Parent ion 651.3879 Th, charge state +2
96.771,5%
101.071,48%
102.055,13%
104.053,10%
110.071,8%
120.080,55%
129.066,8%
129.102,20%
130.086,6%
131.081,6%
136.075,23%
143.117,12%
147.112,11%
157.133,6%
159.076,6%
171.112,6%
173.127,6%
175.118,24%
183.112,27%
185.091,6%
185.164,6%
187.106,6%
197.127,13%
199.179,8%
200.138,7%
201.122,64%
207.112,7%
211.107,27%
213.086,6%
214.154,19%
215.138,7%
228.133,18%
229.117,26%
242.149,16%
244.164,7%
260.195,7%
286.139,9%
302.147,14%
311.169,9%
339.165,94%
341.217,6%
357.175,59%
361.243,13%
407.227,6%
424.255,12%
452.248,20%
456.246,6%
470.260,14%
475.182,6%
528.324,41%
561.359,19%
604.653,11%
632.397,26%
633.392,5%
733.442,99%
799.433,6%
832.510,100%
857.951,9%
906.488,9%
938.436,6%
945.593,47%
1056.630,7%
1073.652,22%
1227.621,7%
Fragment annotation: 147.112 y1; 260.195 y2; 361.243 y3; 561.359 y5; 632.397 y6; 733.442 y7; 832.510 y8; 945.593 y9; 1073.652 y10; 229.117 b2; 357.175 b3; 470.260 b4; 129.102 y1-18; 130.086 y1-17; 1056.630 y10-17; 528.324 y10-18^2+; 211.107 b2-18; 339.165 b3-18; 452.248 b4-18; 102.055 a1; 201.122 a2; 131.081 internal AS-28; 159.076 internal AS; 197.127 internal LT-18; 200.138 internal VQ-28; 214.154 internal QI-28; 215.138 internal LT; 228.133 internal VQ; 242.149 internal QI; 341.217 internal VQI; 101.071 imm. Q
Likeliest peptide: EVQIVTASLTLK [99%]
Monoisotopic mass: 1300.7602 Da
Intensity explained: 71%
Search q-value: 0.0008
Order not shown by the fragments: E1-V2, S8-L9

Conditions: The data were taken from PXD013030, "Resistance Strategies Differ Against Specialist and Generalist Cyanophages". Sample details: organism: Synechococcus; treatment: cyanophage infection. The proteins had been digested by trypsin. Measured on Q Exactive (HCD).